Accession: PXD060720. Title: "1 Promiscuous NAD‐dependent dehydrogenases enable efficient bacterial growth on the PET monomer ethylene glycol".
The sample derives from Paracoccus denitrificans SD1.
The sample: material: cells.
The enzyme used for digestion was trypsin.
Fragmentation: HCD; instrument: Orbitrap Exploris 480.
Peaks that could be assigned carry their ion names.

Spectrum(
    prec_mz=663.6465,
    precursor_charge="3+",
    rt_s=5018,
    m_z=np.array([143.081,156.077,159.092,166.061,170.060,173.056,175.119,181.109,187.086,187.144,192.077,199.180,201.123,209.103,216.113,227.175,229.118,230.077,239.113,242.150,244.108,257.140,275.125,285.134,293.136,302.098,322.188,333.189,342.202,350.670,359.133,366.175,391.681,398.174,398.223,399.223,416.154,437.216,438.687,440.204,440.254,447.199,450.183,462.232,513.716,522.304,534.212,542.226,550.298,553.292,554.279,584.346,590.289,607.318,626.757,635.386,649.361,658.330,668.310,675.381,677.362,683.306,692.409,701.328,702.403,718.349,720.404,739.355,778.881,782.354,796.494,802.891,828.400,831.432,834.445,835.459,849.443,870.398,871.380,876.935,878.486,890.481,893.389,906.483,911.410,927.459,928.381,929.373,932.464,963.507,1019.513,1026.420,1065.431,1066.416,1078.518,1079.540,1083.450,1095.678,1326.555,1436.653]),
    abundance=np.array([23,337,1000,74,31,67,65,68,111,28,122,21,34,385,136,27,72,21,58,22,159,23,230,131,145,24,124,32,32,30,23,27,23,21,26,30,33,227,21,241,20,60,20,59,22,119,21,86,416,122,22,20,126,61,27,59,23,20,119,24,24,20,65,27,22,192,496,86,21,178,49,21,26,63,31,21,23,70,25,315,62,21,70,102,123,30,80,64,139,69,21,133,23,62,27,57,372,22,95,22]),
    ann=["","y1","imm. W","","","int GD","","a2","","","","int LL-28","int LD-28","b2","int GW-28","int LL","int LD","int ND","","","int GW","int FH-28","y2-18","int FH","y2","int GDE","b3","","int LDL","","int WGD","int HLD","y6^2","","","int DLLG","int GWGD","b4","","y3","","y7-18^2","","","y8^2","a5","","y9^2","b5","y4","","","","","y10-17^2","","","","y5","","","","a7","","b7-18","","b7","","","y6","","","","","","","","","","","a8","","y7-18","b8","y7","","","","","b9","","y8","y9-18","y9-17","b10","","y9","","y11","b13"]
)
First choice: AHLDLLGWGDENDIFHH
How sure: almost certain, 99%
Theoretical neutral mass: 1987.9177 Da | Source protein: 3'-5' exonuclease (Pden_2609, A1B5A2) | Position in protein: 188-204